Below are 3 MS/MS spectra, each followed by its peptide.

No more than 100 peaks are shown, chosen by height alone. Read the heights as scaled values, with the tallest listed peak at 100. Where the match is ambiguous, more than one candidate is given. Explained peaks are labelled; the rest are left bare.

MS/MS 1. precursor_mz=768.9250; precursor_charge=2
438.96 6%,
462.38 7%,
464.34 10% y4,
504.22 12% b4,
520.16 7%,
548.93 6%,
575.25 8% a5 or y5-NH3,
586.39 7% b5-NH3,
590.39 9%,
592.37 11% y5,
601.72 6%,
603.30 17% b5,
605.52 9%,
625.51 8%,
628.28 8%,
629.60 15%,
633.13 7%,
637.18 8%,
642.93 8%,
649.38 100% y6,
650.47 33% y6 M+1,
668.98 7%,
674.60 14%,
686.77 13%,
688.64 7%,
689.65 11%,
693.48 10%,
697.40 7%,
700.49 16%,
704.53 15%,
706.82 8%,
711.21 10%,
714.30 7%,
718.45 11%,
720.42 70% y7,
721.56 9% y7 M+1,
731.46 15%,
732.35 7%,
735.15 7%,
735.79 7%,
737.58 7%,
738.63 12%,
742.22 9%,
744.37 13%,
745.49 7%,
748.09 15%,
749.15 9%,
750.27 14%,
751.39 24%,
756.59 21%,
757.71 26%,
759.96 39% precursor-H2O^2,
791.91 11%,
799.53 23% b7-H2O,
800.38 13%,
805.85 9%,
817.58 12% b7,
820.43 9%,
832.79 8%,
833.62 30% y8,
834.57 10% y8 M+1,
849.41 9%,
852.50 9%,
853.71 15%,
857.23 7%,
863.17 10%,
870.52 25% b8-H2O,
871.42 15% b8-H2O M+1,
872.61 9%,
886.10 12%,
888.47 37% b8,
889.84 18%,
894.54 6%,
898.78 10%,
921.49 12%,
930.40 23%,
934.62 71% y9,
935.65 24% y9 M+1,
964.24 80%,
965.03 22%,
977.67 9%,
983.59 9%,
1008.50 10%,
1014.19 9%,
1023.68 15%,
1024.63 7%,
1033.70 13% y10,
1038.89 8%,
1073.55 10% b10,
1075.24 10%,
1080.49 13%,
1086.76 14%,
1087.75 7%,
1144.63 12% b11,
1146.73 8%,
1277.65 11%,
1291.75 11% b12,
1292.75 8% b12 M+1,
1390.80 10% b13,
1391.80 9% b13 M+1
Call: FINEVTLAGQAFVK 99%
Calculated mass: 1535.8348 Da
Precursor mass error: +0.4 ppm
Bonds covered: 10 of 13

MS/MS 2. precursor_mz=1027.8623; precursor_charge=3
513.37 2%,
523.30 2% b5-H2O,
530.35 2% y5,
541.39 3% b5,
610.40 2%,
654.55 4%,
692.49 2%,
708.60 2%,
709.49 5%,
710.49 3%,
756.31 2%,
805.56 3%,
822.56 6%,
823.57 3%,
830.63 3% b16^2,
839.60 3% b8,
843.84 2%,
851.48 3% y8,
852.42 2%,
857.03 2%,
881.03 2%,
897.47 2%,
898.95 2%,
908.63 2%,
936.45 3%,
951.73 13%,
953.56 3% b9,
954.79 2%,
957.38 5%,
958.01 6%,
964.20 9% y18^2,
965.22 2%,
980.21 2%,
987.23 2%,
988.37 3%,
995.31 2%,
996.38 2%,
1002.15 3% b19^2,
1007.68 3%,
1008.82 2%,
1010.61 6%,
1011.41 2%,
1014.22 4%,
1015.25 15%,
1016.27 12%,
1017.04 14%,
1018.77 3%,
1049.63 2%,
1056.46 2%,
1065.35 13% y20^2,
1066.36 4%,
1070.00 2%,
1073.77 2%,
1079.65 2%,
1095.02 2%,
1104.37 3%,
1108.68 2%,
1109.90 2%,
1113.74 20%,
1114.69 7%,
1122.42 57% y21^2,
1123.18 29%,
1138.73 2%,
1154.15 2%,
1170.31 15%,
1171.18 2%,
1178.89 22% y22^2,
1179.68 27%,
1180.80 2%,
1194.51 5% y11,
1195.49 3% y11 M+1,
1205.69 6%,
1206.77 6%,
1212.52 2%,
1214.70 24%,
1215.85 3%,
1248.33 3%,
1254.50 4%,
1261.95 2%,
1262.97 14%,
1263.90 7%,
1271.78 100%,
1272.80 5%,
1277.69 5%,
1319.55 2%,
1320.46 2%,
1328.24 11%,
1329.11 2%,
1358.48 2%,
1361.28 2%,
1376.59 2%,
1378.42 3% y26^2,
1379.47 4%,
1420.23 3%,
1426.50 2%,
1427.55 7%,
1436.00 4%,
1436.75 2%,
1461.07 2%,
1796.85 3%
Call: LVNTLNAINTTNTTTSDIDDIAHIQSAPK 90%
Calculated mass: 3080.5626 Da
Precursor mass error: +0.8 ppm
Bonds covered: 11 of 28

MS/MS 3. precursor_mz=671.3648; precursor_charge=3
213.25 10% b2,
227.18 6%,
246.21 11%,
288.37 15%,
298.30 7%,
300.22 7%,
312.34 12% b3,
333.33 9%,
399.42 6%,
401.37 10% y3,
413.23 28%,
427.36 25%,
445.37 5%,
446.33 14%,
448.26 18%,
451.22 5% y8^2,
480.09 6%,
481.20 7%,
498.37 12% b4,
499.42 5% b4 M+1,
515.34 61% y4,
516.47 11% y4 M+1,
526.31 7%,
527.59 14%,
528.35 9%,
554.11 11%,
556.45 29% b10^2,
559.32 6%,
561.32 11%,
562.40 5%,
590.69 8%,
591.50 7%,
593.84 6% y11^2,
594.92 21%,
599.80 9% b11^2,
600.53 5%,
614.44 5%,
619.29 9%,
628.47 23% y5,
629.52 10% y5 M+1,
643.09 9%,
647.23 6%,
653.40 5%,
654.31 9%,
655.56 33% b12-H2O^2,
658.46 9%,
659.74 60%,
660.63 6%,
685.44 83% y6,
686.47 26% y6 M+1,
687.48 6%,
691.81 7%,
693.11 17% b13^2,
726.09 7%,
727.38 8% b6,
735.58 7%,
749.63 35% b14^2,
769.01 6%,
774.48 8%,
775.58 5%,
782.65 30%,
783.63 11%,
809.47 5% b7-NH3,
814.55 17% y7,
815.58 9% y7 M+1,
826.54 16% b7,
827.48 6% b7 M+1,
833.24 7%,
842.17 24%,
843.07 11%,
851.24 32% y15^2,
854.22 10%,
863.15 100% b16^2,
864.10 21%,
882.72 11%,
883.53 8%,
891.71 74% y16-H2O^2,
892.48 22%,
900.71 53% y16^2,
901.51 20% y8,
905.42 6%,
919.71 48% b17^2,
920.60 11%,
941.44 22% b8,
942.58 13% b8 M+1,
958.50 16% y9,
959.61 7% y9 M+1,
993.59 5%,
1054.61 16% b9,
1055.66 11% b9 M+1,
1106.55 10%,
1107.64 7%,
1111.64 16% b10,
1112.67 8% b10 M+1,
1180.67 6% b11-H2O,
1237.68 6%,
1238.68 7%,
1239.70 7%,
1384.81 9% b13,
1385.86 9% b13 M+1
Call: VIVWDNVDLGSEGINIIR 99%
Calculated mass: 2011.0738 Da
Precursor mass error: -0.6 ppm
Bonds covered: 15 of 17

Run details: Organisms in this study: Bathymodiolus thermophilus and Bathymodiolus azoricus. Sample details: material: gill tissue. The protease here was trypsin. Fragment tolerance: 0.5 m/z.